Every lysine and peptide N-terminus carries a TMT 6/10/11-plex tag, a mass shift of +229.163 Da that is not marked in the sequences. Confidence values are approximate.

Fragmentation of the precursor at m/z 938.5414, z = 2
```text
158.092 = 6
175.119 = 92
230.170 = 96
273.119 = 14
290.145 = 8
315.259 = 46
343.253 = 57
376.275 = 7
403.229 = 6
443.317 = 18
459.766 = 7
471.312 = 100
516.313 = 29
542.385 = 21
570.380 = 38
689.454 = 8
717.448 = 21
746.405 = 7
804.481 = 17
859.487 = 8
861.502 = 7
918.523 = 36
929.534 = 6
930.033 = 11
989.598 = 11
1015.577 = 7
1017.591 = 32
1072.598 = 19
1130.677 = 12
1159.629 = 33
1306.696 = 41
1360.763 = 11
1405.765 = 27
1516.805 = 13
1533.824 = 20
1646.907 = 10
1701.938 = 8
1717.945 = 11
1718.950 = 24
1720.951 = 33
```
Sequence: LQVFSGGVLTEIIDR
Assignment confidence: very high
Mods: only the fixed ones | Elemental formula: C82[13C]4H143N20[15N]O25 | Calculated monoisotopic mass: 1875.0669 Da | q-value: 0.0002 | Protein's organism: Drosophila melanogaster | Order not shown by the fragments: T10-E11
Fragment assignments: b2 at 471.312, cleaved tag at 230.170, y1 at 175.119, b1 at 343.253, a1 at 315.259, y12 at 1306.696, b3 at 570.380, b7 at 918.523, y11 at 1159.629, b8 at 1017.591, y4 at 516.313, y13 at 1405.765, b4 at 717.448, a3 at 542.385, y14 at 1533.824, y10 at 1072.598, a2 at 443.317, b5 at 804.481, y2-NH3 at 273.119, y14-NH3 at 1516.805, b9 at 1130.677, a8 at 989.598, prec-NH3++ at 930.033, b11 at 1360.763, y2 at 290.145, y7 at 859.487, a4 at 689.454, y6 at 746.405, y9 at 1015.577, b6 at 861.502, y3 at 403.229, y1-NH3 at 158.092, prec-H2O++ at 929.534

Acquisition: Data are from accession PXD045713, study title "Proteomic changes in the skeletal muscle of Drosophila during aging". Species sampled: Drosophila melanogaster. Experimental condition: run type: fraction series; strain: w1118; material: thorax (skeletal muscle), male; mixed conditions: age 1 week and 8 weeks; fraction: 9. Digested with trypsin. Instrument: Orbitrap Fusion; fragmentation: HCD.